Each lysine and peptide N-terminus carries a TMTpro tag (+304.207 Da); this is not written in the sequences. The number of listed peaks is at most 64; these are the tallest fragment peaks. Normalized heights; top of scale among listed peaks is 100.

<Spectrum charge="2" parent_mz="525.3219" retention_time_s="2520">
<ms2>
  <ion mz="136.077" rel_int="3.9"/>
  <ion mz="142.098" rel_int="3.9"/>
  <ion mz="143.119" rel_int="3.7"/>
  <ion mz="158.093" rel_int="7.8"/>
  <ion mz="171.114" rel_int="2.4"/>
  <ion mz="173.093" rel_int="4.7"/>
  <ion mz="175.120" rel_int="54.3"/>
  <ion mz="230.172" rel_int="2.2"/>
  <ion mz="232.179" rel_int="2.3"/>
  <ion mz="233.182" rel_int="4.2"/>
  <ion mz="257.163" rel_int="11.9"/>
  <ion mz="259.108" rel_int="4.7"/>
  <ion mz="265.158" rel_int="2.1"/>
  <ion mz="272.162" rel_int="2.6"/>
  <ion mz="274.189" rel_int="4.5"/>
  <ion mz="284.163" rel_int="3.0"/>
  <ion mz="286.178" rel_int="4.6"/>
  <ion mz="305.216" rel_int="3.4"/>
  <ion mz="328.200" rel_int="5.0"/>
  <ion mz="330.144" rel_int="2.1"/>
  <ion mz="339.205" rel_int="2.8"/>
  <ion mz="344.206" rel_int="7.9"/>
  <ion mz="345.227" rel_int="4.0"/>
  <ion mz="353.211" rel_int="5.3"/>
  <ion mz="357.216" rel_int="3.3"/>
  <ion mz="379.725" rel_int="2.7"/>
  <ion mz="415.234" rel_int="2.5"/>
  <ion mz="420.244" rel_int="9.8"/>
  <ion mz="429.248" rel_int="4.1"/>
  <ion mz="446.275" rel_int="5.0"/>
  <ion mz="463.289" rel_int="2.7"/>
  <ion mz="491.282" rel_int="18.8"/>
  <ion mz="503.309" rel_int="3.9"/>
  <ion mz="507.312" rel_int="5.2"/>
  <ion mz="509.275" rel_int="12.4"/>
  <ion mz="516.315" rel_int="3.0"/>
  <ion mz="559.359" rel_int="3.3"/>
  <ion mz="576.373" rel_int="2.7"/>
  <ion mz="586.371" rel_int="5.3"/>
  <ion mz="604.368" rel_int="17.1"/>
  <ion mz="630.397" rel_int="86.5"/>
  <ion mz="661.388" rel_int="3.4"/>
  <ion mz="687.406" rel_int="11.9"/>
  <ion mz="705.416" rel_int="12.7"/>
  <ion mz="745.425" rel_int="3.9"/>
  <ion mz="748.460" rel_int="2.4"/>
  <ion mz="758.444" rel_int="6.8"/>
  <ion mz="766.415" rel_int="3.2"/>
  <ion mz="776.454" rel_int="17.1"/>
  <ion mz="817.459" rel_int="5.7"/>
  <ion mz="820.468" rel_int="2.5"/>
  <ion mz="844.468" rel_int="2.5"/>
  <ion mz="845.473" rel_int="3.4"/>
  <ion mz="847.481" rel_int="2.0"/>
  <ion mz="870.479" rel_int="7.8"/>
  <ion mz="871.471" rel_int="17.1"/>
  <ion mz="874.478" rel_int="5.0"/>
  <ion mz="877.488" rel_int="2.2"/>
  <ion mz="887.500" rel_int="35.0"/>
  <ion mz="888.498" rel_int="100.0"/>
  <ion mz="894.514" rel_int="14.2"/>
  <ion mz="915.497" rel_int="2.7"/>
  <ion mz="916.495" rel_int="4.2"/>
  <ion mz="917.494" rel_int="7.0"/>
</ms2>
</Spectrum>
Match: DAITAVR (99%)
Mods: only the fixed ones | Monoisotopic mass: 1048.6201 Da | Error: +8.7 ppm | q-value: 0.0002 | Source protein: Collagen alpha-3(VI) chain (Col6a3, E9PWQ3) | Protein's organism: Mus musculus | Precursor neutral mass: 1048.629 Da
Peak annotations:
630.40: y6
175.12: y1
491.28: b2
776.45: b5
604.37: b3
705.42: b4
257.16: y2-NH3
687.41: b4-H2O
420.24: b1
158.09: y1-NH3
758.44: b5-H2O
446.28: y4
328.20: y3-NH3
173.09: internal TA
286.18: internal AIT
274.19: y2
429.25: y4-NH3
345.23: y3
143.12: internal AV-CO
305.22: tag ion
559.36: y5
357.22: internal AITA
516.32: precursor-H2O++
463.29: a2
576.37: a3
272.16: internal TAV
748.46: a5
171.11: internal AV

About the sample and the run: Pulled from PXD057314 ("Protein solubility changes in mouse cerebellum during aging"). The sample originates from Mus musculus. Experimental condition: run type: fraction series; material: cerebellum; fraction: 54. Digested with trypsin. The instrument was Orbitrap Exploris 480, and the fragmentation method was HCD.